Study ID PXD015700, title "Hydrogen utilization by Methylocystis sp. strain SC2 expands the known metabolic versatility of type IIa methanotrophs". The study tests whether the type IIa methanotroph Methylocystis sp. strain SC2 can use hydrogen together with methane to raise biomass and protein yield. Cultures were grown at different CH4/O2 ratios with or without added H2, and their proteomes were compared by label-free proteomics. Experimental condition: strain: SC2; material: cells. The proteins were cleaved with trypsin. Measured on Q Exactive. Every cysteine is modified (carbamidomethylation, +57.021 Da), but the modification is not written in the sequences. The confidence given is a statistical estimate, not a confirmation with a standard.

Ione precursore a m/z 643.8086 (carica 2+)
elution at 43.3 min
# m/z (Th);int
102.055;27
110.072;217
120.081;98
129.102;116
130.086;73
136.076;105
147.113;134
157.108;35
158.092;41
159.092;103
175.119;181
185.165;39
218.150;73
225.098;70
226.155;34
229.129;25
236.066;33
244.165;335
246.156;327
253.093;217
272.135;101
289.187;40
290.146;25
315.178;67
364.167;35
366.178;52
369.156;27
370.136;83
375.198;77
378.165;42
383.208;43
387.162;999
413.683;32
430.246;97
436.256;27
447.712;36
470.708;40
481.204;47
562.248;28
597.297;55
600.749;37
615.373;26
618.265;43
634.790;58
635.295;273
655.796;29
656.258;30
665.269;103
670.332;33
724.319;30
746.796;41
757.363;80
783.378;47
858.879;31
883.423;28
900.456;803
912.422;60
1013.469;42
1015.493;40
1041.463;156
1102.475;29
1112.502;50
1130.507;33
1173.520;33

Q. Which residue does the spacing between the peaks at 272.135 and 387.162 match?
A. With a residue mass of 115.027, aspartate (D) matches the gap of 115.027.

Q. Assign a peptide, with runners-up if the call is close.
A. RDDPLWEEAR (confident, 99%)

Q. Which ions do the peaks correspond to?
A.
- imm. E, 102.055
- y1-H2O, 157.108
- y1-NH3, 158.092
- imm. W, 159.092
- y1, 175.119
- y2-NH3, 229.129
- y2, 246.156
- b2, 272.135
- b5-H2O²⁺, 290.146
- b3-H2O, 369.156
- b3-NH3, 370.136
- y3, 375.198
- b3, 387.162
- b7-H2O²⁺, 447.712
- b5, 597.297
- precursor-NH3²⁺, 635.295
- b6, 783.378
- y7-NH3, 883.423
- y7, 900.456
- b7, 912.422
- a8, 1013.469
- y8, 1015.493
- b8, 1041.463
- b9, 1112.502
- y9, 1130.507

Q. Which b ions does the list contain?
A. b2, b3, b5, b6, b7, b8 and b9.

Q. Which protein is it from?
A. Nitrous-oxide reductase (nosZ, A0A9W6GZE9, Methylocystis echinoides), residues 516 to 525.

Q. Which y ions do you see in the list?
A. y1, y2, y3, y7, y8 and y9.